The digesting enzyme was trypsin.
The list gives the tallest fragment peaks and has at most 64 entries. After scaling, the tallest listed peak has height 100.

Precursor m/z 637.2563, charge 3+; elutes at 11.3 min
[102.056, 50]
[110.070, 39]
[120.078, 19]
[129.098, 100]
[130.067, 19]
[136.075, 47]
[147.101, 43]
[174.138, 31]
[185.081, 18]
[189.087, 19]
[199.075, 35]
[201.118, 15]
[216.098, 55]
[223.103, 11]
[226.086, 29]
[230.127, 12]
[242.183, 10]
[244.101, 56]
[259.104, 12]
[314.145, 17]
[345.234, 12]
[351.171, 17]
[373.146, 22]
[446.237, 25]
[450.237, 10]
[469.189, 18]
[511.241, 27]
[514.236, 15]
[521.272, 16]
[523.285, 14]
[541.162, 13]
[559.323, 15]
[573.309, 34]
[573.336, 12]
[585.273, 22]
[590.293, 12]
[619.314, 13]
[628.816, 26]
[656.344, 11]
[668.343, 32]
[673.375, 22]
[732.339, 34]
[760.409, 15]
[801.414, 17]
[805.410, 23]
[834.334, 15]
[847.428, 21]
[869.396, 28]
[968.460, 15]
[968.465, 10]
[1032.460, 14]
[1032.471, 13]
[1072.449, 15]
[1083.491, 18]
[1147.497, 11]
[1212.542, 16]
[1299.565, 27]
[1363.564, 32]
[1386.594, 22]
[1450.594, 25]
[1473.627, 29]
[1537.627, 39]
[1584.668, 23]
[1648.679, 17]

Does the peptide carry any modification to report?
Yes. The peptide carries the following: oxidation on M15.

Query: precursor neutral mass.
That works out to 1908.747 Da: (m/z − 1.00728) × 3.

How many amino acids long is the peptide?
16 residues in total.

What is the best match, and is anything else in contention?
NEESSSEDYHFAYGM[Oxidation]K
Match confidence: 99%

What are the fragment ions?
{"immonium E": 102.06, "immonium H": 110.07, "immonium F": 120.08, "immonium Y": 136.08, "a2": 216.10, "b2-H2O": 226.09, "y3": 351.17, "y4-CH4SO": 450.24, "y4": 514.24, "y5-CH4SO": 521.27, "y5": 585.27, "y6-CH4SO": 668.34, "y6": 732.34, "y7": 869.40, "y8-CH4SO": 968.47, "y8": 1032.46, "y9-CH4SO": 1083.49, "y9": 1147.50, "y10-CH4SO": 1212.54, "y11-CH4SO": 1299.57, "y11": 1363.56, "y12-CH4SO": 1386.59, "y12": 1450.59, "y13-CH4SO": 1473.63, "y13": 1537.63, "y14-H2O": 1648.68}

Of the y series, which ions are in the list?
y3, y4, y5, y6, y7, y8, y9, y11, y12 and y13.

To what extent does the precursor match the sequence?
Using the theoretical m/z of 637.2564, one obtains an error of -0.1 ppm.

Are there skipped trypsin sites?
No.

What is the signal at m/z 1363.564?
Peak m/z 1363.564 -> y11: the last 11 residues (SEDYHFAYGMK), charge 1+.